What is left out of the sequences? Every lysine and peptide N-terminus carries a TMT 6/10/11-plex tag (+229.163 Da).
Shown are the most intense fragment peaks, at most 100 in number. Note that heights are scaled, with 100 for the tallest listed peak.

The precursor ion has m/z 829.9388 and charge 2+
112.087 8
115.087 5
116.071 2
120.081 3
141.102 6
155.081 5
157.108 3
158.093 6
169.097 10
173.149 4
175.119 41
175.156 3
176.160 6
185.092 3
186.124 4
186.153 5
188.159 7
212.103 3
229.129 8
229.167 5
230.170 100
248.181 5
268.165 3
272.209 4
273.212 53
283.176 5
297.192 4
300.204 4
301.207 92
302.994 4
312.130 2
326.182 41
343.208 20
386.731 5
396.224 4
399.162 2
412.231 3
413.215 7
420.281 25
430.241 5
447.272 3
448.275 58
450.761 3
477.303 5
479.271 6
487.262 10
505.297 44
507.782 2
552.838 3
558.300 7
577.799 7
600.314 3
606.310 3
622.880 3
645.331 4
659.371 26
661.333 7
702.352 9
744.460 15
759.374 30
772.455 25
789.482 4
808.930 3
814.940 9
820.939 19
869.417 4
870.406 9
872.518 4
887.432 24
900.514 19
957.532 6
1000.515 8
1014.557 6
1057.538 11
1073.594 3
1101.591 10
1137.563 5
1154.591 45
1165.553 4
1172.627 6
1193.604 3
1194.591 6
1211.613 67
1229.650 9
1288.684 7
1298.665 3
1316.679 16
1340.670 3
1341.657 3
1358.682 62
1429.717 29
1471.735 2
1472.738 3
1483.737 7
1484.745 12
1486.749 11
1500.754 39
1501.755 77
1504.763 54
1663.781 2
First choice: AFGPGLQGGSAGSPAR
Probability correct: 99%
Modified residues: only the fixed ones | Precursor mass error: -6.5 ppm | Intensity explained: 75% | Backbone bonds with an ion: 14 of 15 | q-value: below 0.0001 | Taxon: Equus caballus | Neutral mass: 1657.863 Da
Peak labels:
mz,ion
112.087,imm(R-NH3)
120.081,imm(F)
141.102,int. PA-CO
155.081,int. GP
157.108,y1-H2O
158.093,y1-NH3
169.097,int. PA
175.119,y1
185.092,int. SP
212.103,int. GPG
229.129,y2-NH3
230.170,whole tag
268.165,int. PGL
273.212,a1
301.207,b1
326.182,y3-NH3
343.208,y3
396.224,int. PGLQ
412.231,y4-H2O
413.215,y4-NH3
420.281,a2
430.241,y4
448.275,b2
477.303,a3
487.262,y5
505.297,b3
558.300,y6
577.799,y13(2+)
606.310,y14(2+)
645.331,y7
659.371,b5
702.352,y8
744.460,a6
759.374,y9
772.455,b6
820.939,precursor-H2O(2+)
869.417,y10-H2O
870.406,y10-NH3
872.518,a7
887.432,y10
900.514,b7
957.532,b8
1000.515,y11
1014.557,b9
1057.538,y12
1073.594,a10
1101.591,b10
1137.563,y13-NH3
1154.591,y13
1172.627,b11
1193.604,y14-H2O
1194.591,y14-NH3
1211.613,y14
1229.650,b12
1288.684,a13
1298.665,b13-H2O
1316.679,b13
1340.670,y15-H2O
1341.657,y15-NH3
1358.682,y15

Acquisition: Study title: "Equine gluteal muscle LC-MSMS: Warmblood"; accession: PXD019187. The origin of the sample is Equus caballus. Sample conditions: strain: Warmblood; material: gluteus medius muscle; mixed groups: myofibrillar myopathy and control horses in one TMT10 set; extract: RIPA buffer protein extract, tryptic peptides. The digest was prepared with trypsin. Mass spectrometer: Q Exactive HF.